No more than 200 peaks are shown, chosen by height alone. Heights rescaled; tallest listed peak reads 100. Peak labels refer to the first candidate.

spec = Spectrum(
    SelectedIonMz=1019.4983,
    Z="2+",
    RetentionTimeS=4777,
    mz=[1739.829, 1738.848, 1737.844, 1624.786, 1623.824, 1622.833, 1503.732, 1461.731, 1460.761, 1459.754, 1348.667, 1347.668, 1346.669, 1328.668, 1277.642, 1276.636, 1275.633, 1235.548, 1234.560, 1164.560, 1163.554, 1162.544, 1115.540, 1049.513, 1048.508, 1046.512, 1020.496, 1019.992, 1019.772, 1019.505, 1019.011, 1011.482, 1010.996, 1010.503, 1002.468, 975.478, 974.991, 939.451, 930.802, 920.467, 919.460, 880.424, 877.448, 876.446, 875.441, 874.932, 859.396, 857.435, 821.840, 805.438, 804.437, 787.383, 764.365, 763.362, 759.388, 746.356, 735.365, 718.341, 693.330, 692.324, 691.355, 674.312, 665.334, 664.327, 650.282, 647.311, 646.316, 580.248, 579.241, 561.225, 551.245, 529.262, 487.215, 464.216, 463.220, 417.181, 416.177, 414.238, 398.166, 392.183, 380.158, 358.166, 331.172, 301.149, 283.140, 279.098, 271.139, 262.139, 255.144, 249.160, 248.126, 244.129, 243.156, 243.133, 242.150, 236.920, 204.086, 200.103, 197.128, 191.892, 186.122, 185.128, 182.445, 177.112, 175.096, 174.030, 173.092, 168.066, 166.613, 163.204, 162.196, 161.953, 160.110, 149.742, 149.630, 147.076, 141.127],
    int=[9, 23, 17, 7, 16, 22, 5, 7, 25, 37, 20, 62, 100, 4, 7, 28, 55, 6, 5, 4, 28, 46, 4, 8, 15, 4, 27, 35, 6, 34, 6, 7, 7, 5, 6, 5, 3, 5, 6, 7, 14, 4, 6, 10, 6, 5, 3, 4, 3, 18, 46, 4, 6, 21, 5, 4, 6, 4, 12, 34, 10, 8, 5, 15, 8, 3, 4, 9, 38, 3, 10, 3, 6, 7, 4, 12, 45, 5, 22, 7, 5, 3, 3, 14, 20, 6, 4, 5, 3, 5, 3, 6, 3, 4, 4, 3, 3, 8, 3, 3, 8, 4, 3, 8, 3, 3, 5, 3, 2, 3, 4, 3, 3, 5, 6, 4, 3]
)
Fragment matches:
mz,ion
173.092,int(TA)
185.128,int(IA)
186.122,int(GK)
244.129,y(3)-18
262.139,y(3)
279.098,int(DY)
283.140,b(3)-18
301.149,b(3)
392.183,int(DYI)
398.166,b(4)-18
416.177,b(4)
417.181,b(4) M+1
463.220,int(DYIA)
464.216,int(GKDY)
551.245,a(5)
561.225,b(5)-18
579.241,b(5)
580.248,b(5) M+1
664.327,a(6)
665.334,a(6) M+1
691.355,y(6)
692.324,b(6)
693.330,b(6) M+1
735.365,a(7)
763.362,b(7)
764.365,b(7) M+1
787.383,b(14)-17^2
804.437,y(7)
805.438,y(7) M+1
876.446,b(8)
877.448,b(8) M+1
880.424,b(15)-17^2
919.460,y(8)
920.467,y(8) M+1
939.451,b(16)^2
1010.503,precursor-18^2
1010.996,precursor-17^2
1048.508,y(9)
1049.513,y(9) M+1
1162.544,y(10)
1163.554,y(10) M+1
1164.560,y(10) M+2
1234.560,b(11)
1275.633,y(11)
1276.636,y(11) M+1
1277.642,y(11) M+2
1328.668,y(12)-18
1346.669,y(12)
1347.668,y(12) M+1
1348.667,y(12) M+2
1459.754,y(13)
1460.761,y(13) M+1
1503.732,b(13)
1622.833,y(14)
1623.824,y(14) M+1
1737.844,y(15)
1738.848,y(15) M+1
Match: DGKDYIALNEDLRSWTAA
Assignment confidence: 50%
Other possibilities: DGKDYLALNEDLRSWTAA 50%
These differ only by I and L, which have the same mass.

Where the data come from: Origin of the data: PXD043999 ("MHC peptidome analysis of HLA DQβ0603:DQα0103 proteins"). Organism: Homo sapiens. The sample: material: EBV-transformed B cell line, HLA-DQ peptidome. The peptides under study were measured in the absence of a protease digestion step. The fragmentation method was HCD, and the measurements were made on Q Exactive.